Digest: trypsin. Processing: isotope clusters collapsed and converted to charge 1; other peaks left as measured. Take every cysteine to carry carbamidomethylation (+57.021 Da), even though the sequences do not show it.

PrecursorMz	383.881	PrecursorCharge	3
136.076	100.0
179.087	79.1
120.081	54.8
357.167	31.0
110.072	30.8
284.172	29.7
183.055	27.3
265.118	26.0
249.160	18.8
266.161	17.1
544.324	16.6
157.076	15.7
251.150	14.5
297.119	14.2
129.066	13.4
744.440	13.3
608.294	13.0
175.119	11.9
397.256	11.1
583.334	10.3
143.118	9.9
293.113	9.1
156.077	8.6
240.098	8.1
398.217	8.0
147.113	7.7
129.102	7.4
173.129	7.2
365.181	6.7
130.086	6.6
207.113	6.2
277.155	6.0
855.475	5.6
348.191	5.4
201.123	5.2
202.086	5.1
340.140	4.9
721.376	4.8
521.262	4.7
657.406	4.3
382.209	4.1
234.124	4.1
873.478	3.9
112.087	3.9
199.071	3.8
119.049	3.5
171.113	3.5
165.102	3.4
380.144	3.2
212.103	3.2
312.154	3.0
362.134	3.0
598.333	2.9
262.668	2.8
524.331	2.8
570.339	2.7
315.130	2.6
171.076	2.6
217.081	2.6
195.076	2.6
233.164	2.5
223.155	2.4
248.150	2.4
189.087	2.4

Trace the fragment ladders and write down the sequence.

Precursor record: m/z 383.881 | charge 3+ | neutral mass 1148.621 Da.

Here is the y series, read from the C-terminus and starting from water plus a proton (19.018):
y1 147.113: +128.095 = K
y2 284.172: +137.059 = H
y3 397.256: +113.084 = L/I
y4 544.324: +147.068 = F
y5 657.406: +113.082 = L/I
y6 744.440: +87.034 = S
y7 873.478: +129.038 = E
From the last y ion to the intact peptide (MH+): 276.15 = a gap, perhaps L/I + Y

The steps fix <276.15>ESLFLHK, where a mass stands for residues that they leave open. Mass does not tell L from I, so L stands for either.

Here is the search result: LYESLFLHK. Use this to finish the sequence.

LY weighs 276.147, for the gap of 276.15.
Whole peptide: calculated 1148.623 Da, measured 1148.621.

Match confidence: 99%
Peak annotations: y1 147.113, y2 284.172, y3 397.256, y4 544.324, y5 657.406, y6 744.440, y7 873.478, b2 277.155, y1-H2O 129.102, y1-NH3 130.086, y2-H2O 266.161, y7-H2O 855.475, a2 249.160, int SL-CO 173.129, int ES-CO 189.087, int ES-H2O 199.071, int SL 201.123, int ES 217.081, int LH-CO 223.155, int LH 251.150, int YE-CO 265.118, int YE 293.113, int SLF 348.191, int YES-H2O 362.134, int YES 380.144, int FLH 398.217, H immonium 110.072, F immonium 120.081, Y immonium 136.076